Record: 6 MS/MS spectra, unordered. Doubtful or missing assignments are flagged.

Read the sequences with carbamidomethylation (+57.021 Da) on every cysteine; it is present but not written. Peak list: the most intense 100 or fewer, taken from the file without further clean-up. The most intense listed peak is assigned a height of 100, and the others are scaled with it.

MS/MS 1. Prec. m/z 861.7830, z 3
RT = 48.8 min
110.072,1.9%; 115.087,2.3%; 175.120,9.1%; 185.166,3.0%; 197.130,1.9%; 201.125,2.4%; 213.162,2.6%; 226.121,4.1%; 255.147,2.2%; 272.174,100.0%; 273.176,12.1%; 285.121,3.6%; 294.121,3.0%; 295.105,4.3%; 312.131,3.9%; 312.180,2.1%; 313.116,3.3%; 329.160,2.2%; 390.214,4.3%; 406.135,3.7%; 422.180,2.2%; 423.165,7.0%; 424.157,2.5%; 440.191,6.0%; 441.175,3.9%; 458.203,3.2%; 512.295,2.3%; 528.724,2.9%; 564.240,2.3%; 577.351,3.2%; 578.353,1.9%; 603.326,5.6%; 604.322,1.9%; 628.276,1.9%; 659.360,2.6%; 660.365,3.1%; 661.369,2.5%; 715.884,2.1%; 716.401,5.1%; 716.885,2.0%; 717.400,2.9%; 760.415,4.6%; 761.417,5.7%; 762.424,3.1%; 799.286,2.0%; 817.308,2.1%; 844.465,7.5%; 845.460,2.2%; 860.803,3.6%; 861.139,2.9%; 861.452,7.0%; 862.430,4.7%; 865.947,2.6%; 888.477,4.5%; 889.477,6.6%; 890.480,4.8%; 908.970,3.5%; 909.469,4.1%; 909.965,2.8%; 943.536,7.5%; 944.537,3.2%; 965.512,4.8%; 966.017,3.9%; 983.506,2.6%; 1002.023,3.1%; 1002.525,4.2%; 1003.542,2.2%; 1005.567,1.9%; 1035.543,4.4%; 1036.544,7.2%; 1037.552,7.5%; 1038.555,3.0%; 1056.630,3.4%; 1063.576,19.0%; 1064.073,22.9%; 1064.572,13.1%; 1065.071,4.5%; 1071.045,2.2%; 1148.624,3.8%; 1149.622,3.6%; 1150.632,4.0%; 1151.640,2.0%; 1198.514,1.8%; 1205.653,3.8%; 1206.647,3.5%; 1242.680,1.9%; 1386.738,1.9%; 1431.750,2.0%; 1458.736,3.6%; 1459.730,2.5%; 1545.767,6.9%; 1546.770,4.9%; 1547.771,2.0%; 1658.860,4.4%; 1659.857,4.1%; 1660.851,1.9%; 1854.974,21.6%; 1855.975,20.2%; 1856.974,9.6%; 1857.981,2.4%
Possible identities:
1) GNGTQPVLSGTGEETVRLGFPVDPR (strong, 90%)
Calculated mass: 2582.3089 Da | Precursor mass error: +7.1 ppm | Source protein: BTB/POZ domain-containing protein KCTD3 (KCTD3, Q9Y597)
Ions assigned:
| m/z | ion |
|---|---|
| 175.120 | y1 |
| 185.166 | VL-CO internal |
| 197.130 | PV internal |
| 201.125 | LS internal |
| 213.162 | VL internal |
| 226.121 | QP internal |
| 255.147 | y2-NH3 |
| 272.174 | y2 |
| 273.176 | y2+i |
| 312.131 | b4-H2O |
| 313.116 | b4-NH3 |
| 440.191 | b5-H2O |
| 441.175 | b5-NH3 |
| 458.203 | b5 |
| 908.970 | y17^2 |
| 909.469 | y17^2+i |
| 909.965 | y17^2+2i |
| 965.512 | y18^2 |
| 966.017 | y18^2+i |
| 1063.576 | y20^2 |
| 1064.073 | y20^2+i |
| 1064.572 | y20^2+2i |
| 1065.071 | y20^2+3i |

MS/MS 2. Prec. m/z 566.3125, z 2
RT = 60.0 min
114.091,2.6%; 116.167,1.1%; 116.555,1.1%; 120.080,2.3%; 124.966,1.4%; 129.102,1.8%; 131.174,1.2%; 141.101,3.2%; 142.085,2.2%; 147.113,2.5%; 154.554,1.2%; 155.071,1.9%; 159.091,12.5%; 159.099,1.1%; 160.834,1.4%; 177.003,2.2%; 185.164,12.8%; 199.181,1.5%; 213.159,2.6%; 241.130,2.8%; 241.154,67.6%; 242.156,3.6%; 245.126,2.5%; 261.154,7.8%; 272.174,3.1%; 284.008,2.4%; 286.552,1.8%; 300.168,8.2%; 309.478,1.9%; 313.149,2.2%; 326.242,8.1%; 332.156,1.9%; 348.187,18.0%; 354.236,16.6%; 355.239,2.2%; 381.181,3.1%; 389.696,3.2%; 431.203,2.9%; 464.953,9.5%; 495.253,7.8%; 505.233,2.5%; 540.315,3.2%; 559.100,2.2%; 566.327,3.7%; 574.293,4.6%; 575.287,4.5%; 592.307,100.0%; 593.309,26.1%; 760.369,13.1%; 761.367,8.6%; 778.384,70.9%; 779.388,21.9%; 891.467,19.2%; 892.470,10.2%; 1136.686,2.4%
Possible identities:
1) [Acetyl]-VVIWPFSNK (very strong, 99%)
Calculated mass: 1130.6124 Da | Precursor mass error: -1.8 ppm | Source protein: Cell surface A33 antigen (GPA33, Q99795)
Ions assigned:
| m/z | ion |
|---|---|
| 114.091 | a1 |
| 120.080 | immonium F |
| 129.102 | y1-H2O |
| 142.085 | b1 |
| 147.113 | y1 |
| 159.091 | immonium W |
| 213.159 | a2 |
| 241.154 | b2 |
| 242.156 | b2+i |
| 245.126 | PF internal |
| 261.154 | y2 |
| 272.174 | IW-CO internal |
| 300.168 | IW internal |
| 326.242 | a3 |
| 332.156 | PFS internal |
| 348.187 | y3 |
| 354.236 | b3 |
| 355.239 | b3+i |
| 381.181 | y6-NH3^2 |
| 389.696 | y6^2 |
| 431.203 | WPF internal |
| 495.253 | y4 |
| 540.315 | b4 |
| 574.293 | y5-H2O |
| 592.307 | y5 |
| 593.309 | y5+i |
| 760.369 | y6-H2O |
| 761.367 | y6-H2O+i |
| 778.384 | y6 |
| 779.388 | y6+i |
| 891.467 | y7 |
| 892.470 | y7+i |

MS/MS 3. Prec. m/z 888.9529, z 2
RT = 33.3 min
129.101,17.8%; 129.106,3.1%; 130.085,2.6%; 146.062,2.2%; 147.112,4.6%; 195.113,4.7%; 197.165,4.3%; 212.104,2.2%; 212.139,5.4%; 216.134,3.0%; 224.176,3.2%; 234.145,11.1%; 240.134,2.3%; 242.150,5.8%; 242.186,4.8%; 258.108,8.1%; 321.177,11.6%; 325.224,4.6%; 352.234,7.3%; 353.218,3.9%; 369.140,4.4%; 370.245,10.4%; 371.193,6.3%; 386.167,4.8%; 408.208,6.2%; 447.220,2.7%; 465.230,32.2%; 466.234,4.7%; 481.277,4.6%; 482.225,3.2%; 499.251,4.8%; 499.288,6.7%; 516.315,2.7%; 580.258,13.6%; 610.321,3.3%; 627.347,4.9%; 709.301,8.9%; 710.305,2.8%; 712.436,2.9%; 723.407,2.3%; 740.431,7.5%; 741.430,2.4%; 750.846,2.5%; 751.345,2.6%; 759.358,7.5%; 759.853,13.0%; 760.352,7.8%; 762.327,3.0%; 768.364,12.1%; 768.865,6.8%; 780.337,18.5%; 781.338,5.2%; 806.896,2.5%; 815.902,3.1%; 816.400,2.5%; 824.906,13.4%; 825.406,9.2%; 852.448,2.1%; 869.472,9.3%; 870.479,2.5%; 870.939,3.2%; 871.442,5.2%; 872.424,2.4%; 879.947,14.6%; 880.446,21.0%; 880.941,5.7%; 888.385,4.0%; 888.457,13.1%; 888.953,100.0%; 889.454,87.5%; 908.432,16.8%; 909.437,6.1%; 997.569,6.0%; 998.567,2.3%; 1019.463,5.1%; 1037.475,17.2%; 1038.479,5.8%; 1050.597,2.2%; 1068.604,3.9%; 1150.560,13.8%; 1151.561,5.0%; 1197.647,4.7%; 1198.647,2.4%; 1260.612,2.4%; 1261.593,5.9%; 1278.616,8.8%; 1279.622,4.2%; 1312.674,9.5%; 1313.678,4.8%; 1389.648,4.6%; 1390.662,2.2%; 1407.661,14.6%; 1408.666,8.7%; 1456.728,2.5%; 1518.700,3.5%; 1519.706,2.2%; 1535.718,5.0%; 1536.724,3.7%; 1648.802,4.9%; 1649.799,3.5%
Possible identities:
1) KLQEQLEKAEDGSSSK (very strong, 99%)
Calculated mass: 1775.8901 Da | Precursor mass error: +0.6 ppm | Source protein: Ribosome-binding protein 1 (RRBP1, Q9P2E9)
Ions assigned:
| m/z | ion |
|---|---|
| 129.101 | y1-H2O |
| 130.085 | y1-NH3 |
| 147.112 | y1 |
| 216.134 | y2-H2O |
| 224.176 | b2-H2O |
| 234.145 | y2 |
| 242.150 | LQ internal |
| 242.186 | b2 |
| 258.108 | QE internal |
| 321.177 | y3 |
| 352.234 | b3-H2O |
| 353.218 | b3-NH3 |
| 370.245 | b3 |
| 371.193 | LQE internal |
| 386.167 | QEQ internal |
| 408.208 | y4 |
| 447.220 | y5-H2O |
| 465.230 | y5 |
| 466.234 | y5+i |
| 481.277 | b4-H2O |
| 499.251 | LQEQ internal |
| 499.288 | b4 |
| 580.258 | y6 |
| 610.321 | b5-NH3 |
| 627.347 | b5 |
| 709.301 | y7 |
| 710.305 | y7+i |
| 712.436 | a6 |
| 723.407 | b6-NH3 |
| 740.431 | b6 |
| 741.430 | b6+i |
| 759.358 | y14-H2O^2 |
| 759.853 | y14-NH3^2 |
| 760.352 | y14-NH3^2+i |
| 762.327 | y8-H2O |
| 768.364 | y14^2 |
| 768.865 | y14^2+i |
| 780.337 | y8 |
| 781.338 | y8+i |
| 806.896 | b15-H2O^2 |
| 815.902 | b15^2 |
| 816.400 | b15^2+i |
| 824.906 | y15^2 |
| 825.406 | y15^2+i |
| 852.448 | b7-NH3 |
| 869.472 | b7 |
| 870.479 | b7+i |
| 879.947 | precursor-H2O^2 |
| 880.446 | precursor-NH3^2 |
| 880.941 | precursor-NH3^2+i |
| 888.953 | precursor^2 |
| 889.454 | precursor^2+i |
| 908.432 | y9 |
| 909.437 | y9+i |
| 997.569 | b8 |
| 998.567 | b8+i |
| 1019.463 | y10-H2O |
| 1037.475 | y10 |
| 1038.479 | y10+i |
| 1050.597 | b9-H2O |
| 1068.604 | b9 |
| 1150.560 | y11 |
| 1151.561 | y11+i |
| 1197.647 | b10 |
| 1198.647 | b10+i |
| 1260.612 | y12-H2O |
| 1261.593 | y12-NH3 |
| 1278.616 | y12 |
| 1279.622 | y12+i |
| 1312.674 | b11 |
| 1313.678 | b11+i |
| 1389.648 | y13-H2O |
| 1390.662 | y13-H2O+i |
| 1407.661 | y13 |
| 1408.666 | y13+i |
| 1456.728 | b13 |
| 1518.700 | y14-NH3 |
| 1519.706 | y14-NH3+i |
| 1535.718 | y14 |
| 1536.724 | y14+i |
| 1648.802 | y15 |
| 1649.799 | y15+i |

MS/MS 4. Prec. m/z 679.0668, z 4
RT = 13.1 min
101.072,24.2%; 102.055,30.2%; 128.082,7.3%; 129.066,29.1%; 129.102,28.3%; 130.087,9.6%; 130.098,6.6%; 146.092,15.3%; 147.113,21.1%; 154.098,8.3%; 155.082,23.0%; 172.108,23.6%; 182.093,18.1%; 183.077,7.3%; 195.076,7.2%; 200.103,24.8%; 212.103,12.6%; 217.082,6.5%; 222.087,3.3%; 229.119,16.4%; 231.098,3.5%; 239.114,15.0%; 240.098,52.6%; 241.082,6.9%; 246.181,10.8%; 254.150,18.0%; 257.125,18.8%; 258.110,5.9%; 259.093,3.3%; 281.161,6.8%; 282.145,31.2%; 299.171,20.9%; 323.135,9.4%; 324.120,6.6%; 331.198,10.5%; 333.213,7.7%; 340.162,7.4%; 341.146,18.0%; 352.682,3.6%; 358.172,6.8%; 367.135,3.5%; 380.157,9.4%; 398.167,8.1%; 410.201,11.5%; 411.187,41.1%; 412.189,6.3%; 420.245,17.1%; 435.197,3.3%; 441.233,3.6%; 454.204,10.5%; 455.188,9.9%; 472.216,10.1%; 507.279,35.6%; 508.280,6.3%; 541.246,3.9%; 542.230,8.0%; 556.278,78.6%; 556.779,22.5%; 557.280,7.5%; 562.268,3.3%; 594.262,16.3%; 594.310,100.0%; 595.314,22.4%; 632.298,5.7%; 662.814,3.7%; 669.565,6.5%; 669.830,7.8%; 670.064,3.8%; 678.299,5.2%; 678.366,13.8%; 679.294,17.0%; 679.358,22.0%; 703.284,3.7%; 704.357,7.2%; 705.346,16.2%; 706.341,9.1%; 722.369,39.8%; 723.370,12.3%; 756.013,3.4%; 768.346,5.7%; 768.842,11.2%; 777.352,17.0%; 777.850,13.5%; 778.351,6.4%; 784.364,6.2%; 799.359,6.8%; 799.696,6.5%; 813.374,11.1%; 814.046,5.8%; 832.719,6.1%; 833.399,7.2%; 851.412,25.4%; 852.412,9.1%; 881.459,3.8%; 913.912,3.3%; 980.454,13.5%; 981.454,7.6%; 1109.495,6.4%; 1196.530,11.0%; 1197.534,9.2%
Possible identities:
1) EQ[Deamidated]SKQAVEMKNDKSEEEQSSSSVK (weak, 50%)
2) EQSKQ[Deamidated]AVEMKNDKSEEEQSSSSVK (very weak, 35%)
3) EQSKQAVEMKNDKSEEEQSSSSVK as its M+1 isotope (very weak, 5%)
Source protein: Heterogeneous nuclear ribonucleoproteins C1/C2 (HNRNPC, P07910)
Ions assigned (best match):
| m/z | ion |
|---|---|
| 101.072 | immonium Q |
| 102.055 | a1 |
| 129.102 | y1-H2O |
| 130.087 | y1-NH3 |
| 147.113 | y1 |
| 231.098 | a2 |
| 241.082 | b2-H2O |
| 246.181 | y2 |
| 259.093 | b2 |
| 299.171 | QAV internal |
| 333.213 | y3 |
| 352.682 | y7-H2O^2 |
| 358.172 | KND internal |
| 420.245 | y4 |
| 507.279 | y5 |
| 508.280 | y5+i |
| 594.310 | y6 |
| 595.314 | y6+i |
| 662.814 | y12^2 |
| 704.357 | y7-H2O |
| 705.346 | y7-NH3 |
| 722.369 | y7 |
| 723.370 | y7+i |
| 768.346 | y14-H2O^2 |
| 768.842 | y14-NH3^2 |
| 777.352 | y14^2 |
| 777.850 | y14^2+i |
| 778.351 | y14^2+2i |
| 833.399 | y8-H2O |
| 851.412 | y8 |
| 852.412 | y8+i |
| 980.454 | y9 |
| 981.454 | y9+i |
| 1109.495 | y10 |
| 1196.530 | y11 |
| 1197.534 | y11+i |

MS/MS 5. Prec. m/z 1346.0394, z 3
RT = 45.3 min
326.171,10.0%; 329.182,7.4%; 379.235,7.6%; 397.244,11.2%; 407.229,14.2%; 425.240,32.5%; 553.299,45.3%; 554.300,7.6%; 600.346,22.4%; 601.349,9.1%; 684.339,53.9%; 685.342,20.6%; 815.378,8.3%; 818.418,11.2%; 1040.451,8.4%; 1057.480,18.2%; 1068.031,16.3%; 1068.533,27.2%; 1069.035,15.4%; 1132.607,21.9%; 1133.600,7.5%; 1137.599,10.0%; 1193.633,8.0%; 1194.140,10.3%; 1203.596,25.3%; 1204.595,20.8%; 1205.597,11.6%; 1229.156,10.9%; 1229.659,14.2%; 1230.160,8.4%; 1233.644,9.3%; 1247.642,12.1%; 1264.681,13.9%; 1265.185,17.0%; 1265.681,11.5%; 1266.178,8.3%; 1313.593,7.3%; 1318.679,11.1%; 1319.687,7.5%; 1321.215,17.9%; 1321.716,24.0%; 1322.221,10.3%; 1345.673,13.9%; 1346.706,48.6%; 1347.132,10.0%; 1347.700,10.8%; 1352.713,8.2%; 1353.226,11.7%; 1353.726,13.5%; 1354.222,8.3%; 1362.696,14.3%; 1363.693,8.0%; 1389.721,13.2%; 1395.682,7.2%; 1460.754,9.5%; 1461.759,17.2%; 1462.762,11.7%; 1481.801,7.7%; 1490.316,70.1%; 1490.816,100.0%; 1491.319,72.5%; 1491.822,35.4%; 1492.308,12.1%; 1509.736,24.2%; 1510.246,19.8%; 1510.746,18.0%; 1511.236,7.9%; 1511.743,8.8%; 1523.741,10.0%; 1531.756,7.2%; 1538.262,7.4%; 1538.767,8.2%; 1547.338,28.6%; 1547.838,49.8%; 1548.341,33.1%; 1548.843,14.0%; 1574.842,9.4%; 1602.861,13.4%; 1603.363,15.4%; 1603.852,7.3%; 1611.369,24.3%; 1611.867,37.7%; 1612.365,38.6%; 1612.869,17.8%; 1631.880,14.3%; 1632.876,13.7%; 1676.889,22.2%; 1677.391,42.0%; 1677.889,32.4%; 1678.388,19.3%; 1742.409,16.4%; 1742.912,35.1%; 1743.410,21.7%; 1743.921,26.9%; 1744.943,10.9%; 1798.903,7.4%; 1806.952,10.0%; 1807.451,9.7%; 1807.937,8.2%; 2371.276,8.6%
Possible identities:
1) [Gln->pyro-Glu]-QLTVQMMQNPQILAALQERLDGLVETPTGYIESLPR (very strong, 99%)
Calculated mass: 4035.0809 Da | Precursor mass error: +3.8 ppm | Source protein: Nucleosome assembly protein 1-like 1 (NAP1L1, P55209)
Ions assigned:
| m/z | ion |
|---|---|
| 326.171 | b3 |
| 329.182 | TVQ internal |
| 397.244 | a4 |
| 407.229 | b4-H2O |
| 425.240 | b4 |
| 553.299 | b5 |
| 554.300 | b5+i |
| 684.339 | b6 |
| 685.342 | b6+i |
| 815.378 | b7 |
| 1040.451 | b9-NH3 |
| 1057.480 | b9 |
| 1132.607 | y10 |
| 1133.600 | y10+i |
| 1193.633 | y21^2 |
| 1194.140 | y21^2+i |
| 1229.156 | y22^2 |
| 1229.659 | y22^2+i |
| 1230.160 | y22^2+2i |
| 1233.644 | y11 |
| 1264.681 | y23^2 |
| 1265.185 | y23^2+i |
| 1265.681 | y23^2+2i |
| 1266.178 | y23^2+3i |
| 1321.215 | y24^2 |
| 1321.716 | y24^2+i |
| 1322.221 | y24^2+2i |
| 1362.696 | y12 |
| 1363.693 | y12+i |
| 1395.682 | b12 |
| 1461.759 | y13 |
| 1462.762 | y13+i |
| 1481.801 | y27-NH3^2 |
| 1490.316 | y27^2 |
| 1490.816 | y27^2+i |
| 1491.319 | y27^2+2i |
| 1491.822 | y27^2+3i |
| 1547.338 | y28^2 |
| 1547.838 | y28^2+i |
| 1548.341 | y28^2+2i |
| 1548.843 | y28^2+3i |
| 1574.842 | y14 |
| 1602.861 | y29-NH3^2 |
| 1603.363 | y29-NH3^2+i |
| 1603.852 | y29-NH3^2+2i |
| 1611.369 | y29^2 |
| 1611.867 | y29^2+i |
| 1612.365 | y29^2+2i |
| 1612.869 | y29^2+3i |
| 1631.880 | y15 |
| 1632.876 | y15+i |
| 1676.889 | y30^2 |
| 1677.391 | y30^2+i |
| 1677.889 | y30^2+2i |
| 1678.388 | y30^2+3i |
| 1742.409 | y31^2 |
| 1742.912 | y31^2+i |
| 1743.410 | y31^2+2i |
| 1743.921 | y31^2+3i |

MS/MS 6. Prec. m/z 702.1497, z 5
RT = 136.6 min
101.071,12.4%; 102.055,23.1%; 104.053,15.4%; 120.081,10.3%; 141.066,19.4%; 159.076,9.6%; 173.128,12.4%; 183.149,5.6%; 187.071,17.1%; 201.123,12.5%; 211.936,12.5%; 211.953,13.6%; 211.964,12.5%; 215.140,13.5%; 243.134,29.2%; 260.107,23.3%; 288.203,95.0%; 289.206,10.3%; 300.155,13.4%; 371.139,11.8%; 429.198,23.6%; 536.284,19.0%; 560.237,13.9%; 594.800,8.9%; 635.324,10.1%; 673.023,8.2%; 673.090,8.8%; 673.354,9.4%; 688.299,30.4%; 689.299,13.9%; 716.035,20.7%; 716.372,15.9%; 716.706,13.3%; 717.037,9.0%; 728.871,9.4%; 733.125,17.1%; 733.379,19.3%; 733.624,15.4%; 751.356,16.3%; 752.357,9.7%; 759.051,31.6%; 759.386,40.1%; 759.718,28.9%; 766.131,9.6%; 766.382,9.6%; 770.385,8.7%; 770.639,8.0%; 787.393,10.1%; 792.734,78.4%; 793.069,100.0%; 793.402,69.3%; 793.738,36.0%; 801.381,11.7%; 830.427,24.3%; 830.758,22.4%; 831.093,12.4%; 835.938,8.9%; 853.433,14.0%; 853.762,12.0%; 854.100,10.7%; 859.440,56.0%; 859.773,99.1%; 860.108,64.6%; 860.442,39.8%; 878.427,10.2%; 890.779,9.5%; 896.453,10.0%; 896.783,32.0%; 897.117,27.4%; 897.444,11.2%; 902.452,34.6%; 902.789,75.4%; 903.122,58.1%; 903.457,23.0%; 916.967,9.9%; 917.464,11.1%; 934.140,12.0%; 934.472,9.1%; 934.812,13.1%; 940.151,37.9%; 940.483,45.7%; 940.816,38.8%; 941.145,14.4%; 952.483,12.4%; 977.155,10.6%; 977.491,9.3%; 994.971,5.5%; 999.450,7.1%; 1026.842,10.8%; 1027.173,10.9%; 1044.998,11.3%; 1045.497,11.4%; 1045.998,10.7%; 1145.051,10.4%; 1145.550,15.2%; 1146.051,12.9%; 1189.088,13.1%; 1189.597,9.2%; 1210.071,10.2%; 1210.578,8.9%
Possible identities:
1) ADLEMQIESLTEELAYLKKNHEEEMKDLR as its M+1 isotope (strong, 90%)
Calculated mass: 3504.7116 Da | Source protein: Keratin, type I cytoskeletal 10 (KRT10, P13645)
Ions assigned:
| m/z | ion |
|---|---|
| 101.071 | immonium Q |
| 102.055 | immonium E |
| 104.053 | immonium M |
| 159.076 | a2 |
| 173.128 | SL-CO internal |
| 187.071 | b2 |
| 201.123 | SL internal |
| 215.140 | LT internal |
| 243.134 | LE internal |
| 260.107 | MQ internal |
| 288.203 | y2 |
| 289.206 | y2+i |
| 300.155 | b3 |
| 429.198 | b4 |
| 560.237 | b5 |
| 635.324 | y15^3 |
| 673.023 | y16^3 |
| 673.354 | y16^3+i |
| 688.299 | b6 |
| 689.299 | b6+i |
| 716.035 | y17^3 |
| 716.372 | y17^3+i |
| 716.706 | y17^3+2i |
| 717.037 | y17^3+3i |
| 759.051 | y18^3 |
| 759.386 | y18^3+i |
| 759.718 | y18^3+2i |
| 770.385 | y12-NH3^2 |
| 792.734 | y19^3 |
| 793.069 | y19^3+i |
| 793.402 | y19^3+2i |
| 793.738 | y19^3+3i |
| 801.381 | b7 |
| 830.427 | y20^3 |
| 830.758 | y20^3+i |
| 831.093 | y20^3+2i |
| 859.440 | y21^3 |
| 859.773 | y21^3+i |
| 860.108 | y21^3+2i |
| 860.442 | y21^3+3i |
| 902.452 | y22^3 |
| 902.789 | y22^3+i |
| 903.122 | y22^3+2i |
| 903.457 | y22^3+3i |
| 916.967 | y14^2 |
| 917.464 | y14^2+i |
| 940.151 | y23^3 |
| 940.483 | y23^3+i |
| 940.816 | y23^3+2i |
| 941.145 | y23^3+3i |
| 952.483 | y15^2 |
| 999.450 | b9-H2O |

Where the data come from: Sample from Homo sapiens. The peptides come from proteins digested with trypsin. Fragmentation used: HCD.